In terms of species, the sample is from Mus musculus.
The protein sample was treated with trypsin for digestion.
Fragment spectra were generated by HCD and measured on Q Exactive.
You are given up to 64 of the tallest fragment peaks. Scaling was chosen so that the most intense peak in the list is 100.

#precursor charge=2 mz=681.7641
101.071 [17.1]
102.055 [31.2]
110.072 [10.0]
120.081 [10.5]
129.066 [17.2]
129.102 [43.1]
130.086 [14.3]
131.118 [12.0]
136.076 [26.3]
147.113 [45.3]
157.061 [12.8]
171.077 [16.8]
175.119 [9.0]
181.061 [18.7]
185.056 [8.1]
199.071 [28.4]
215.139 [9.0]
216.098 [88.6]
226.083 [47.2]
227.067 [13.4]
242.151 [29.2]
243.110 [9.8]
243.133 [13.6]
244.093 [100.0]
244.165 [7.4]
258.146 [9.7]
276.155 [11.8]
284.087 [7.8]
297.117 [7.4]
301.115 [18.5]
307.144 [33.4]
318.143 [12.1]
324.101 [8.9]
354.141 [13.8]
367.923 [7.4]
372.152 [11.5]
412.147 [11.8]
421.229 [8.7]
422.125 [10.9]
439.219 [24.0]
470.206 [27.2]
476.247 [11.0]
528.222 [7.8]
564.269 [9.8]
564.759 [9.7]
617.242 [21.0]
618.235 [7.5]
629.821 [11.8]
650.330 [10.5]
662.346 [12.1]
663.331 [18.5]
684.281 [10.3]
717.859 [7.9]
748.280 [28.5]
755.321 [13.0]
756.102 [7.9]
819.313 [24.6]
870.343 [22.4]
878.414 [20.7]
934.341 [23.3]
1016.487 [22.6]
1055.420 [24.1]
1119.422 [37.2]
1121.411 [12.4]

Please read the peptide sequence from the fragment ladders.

Precursor m/z 681.7641, charge 2+, neutral mass 1361.514 Da.

The y ladder begins at 19.018 (water plus a proton) and is read from the C-terminus:
y1 147.113: +128.095 = K
y2 307.144: +160.031 = C(+57.02)
y3 470.206: +163.062 = Y
y4 617.242: +147.036 = M(+15.99)
y5 748.280: +131.038 = M
y6 819.313: +71.033 = A
y7 934.341: +115.028 = D
y9 1119.422: +185.081 = a gap consistent with A + N, or G + Q
Remainder from the last y ion to MH+: 243.10 = a gap consistent with D + Q, or E + N, or G + W

Starting from a proton (1.007), the b series reads from the N-terminus:
b2 244.093: +243.086 = a gap consistent with D + Q, or E + N, or G + W
b3 301.115: +57.022 = G

Across the two ladders, b 301.115 to the complement of y 934.341: 128.07 = Q

Partial sequence: <gap 243.086>GQDAMM[Oxidation]YC[Carbamidomethyl]K.

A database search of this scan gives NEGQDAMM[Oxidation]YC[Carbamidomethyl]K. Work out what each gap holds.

243.086 = NE (calculated 243.086)
The whole peptide comes to 1361.505 Da, against 1361.514 measured.

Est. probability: 95%
Annotation: 147.11 y1 | 307.14 y2 | 470.21 y3 | 617.24 y4 | 748.28 y5 | 819.31 y6 | 934.34 y7 | 1119.42 y9 | 244.09 b2 | 301.12 b3 | 129.10 y1-H2O | 130.09 y1-NH3 | 684.28 y5-CH4SO | 755.32 y6-CH4SO | 870.34 y7-CH4SO | 226.08 b2-H2O | 227.07 b2-NH3 | 284.09 b3-NH3 | 412.15 b4-NH3 | 216.10 a2 | 324.10 int YC[Carbamidomethyl] | 372.15 int GQDA | 101.07 imm. Q | 102.06 imm. E | 136.08 imm. Y